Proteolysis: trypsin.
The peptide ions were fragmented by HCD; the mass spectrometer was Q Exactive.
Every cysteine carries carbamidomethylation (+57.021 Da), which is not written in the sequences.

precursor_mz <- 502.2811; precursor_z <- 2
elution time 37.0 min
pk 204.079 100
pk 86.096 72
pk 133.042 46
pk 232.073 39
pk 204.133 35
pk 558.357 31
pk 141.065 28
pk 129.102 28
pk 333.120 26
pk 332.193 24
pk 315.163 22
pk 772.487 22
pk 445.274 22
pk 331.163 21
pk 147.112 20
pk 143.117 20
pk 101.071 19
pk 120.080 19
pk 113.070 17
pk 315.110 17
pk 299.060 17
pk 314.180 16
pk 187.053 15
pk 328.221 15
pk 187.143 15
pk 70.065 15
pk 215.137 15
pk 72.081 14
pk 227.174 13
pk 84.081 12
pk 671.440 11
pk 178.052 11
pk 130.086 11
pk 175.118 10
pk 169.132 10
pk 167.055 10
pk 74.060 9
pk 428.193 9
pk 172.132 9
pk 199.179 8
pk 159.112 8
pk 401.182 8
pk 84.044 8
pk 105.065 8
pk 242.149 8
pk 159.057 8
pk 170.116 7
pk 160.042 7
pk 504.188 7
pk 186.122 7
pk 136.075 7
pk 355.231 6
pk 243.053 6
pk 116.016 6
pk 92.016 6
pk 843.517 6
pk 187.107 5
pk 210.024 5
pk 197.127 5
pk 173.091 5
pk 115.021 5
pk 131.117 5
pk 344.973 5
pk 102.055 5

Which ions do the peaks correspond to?
147.112 = y1, 204.133 = y2, 332.193 = y3, 445.274 = y4, 558.357 = y5, 671.440 = y6, 772.487 = y7, 843.517 = y8, 232.073 = b2, 333.120 = b3, 129.102 = y1-H2O, 130.086 = y1-NH3, 186.122 = y2-H2O, 187.107 = y2-NH3, 314.180 = y3-H2O, 315.163 = y3-NH3, 315.110 = b3-H2O, 428.193 = b4-H2O, 133.042 = a1, 204.079 = a2, 173.091 = internal AT, 187.143 = internal TI-CO, 197.127 = internal TI-H2O, 199.179 = internal IL-CO, 215.137 = internal TI, 227.174 = internal IL, 242.149 = internal LQ, 328.221 = internal TIL, 355.231 = internal LLQ, 74.060 = imm. T, 84.044 = imm. Q-NH3, 84.081 = imm. K-NH3, 86.096 = imm. L/I, 101.071 = imm. Q

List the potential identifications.
CATILLQGK
Reliability: 99%
Runners-up: none close

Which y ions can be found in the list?
y1, y2, y3, y4, y5, y6, y7 and y8.

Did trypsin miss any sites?
None were missed.

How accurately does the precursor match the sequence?
The mass error is -5.5 ppm, as the calculated m/z is 502.2839.